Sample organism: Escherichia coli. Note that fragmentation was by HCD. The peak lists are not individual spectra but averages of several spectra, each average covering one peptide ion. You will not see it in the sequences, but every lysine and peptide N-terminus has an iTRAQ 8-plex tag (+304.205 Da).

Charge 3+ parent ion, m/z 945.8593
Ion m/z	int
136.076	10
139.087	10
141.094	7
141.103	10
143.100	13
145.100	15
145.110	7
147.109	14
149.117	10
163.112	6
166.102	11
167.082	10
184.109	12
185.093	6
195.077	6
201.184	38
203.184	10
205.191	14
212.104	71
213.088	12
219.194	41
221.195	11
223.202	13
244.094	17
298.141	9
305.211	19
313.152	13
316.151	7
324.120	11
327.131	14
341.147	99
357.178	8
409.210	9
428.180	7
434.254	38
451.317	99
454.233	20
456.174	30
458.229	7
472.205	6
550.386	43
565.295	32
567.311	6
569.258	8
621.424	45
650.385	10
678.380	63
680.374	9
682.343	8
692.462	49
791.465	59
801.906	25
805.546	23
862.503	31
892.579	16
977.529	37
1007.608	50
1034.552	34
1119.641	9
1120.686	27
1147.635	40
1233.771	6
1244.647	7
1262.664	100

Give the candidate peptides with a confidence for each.
EMLIADGIDPNELLN[+0.9840]SLAAVK (confidence 99%)

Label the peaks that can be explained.
ion	m/z
y1 +K	451.32
y2 +V	550.39
y3 +A	621.42
y4 +A	692.46
y5 +L	805.55
y6 +S	892.58
y7 +N[+0.9840]	1007.61
y8 +L	1120.69
y9 +L	1233.77
b1 +E	434.25
b2 +M	565.30
b3 +L	678.38
b4 +I	791.47
b5 +A	862.50
b6 +D	977.53
b7 +G	1034.55
b8 +I	1147.64
b9 +D	1262.66
b9-H2O	1244.65
a3	650.39
a8	1119.64
internal-PN-CO	184.11
internal-DP-CO	185.09
internal-PN	212.10
internal-DP	213.09
internal-NE	244.09
internal-LN[+0.9840]S-H2O	298.14
internal-LN[+0.9840]S	316.15
internal-DPN	327.13
internal-PNE	341.15
internal-NEL	357.18
internal-PNEL	454.23
internal-DPNE	456.17
internal-PNELL	567.31
internal-PNELLN[+0.9840]	682.34
tag ion	305.21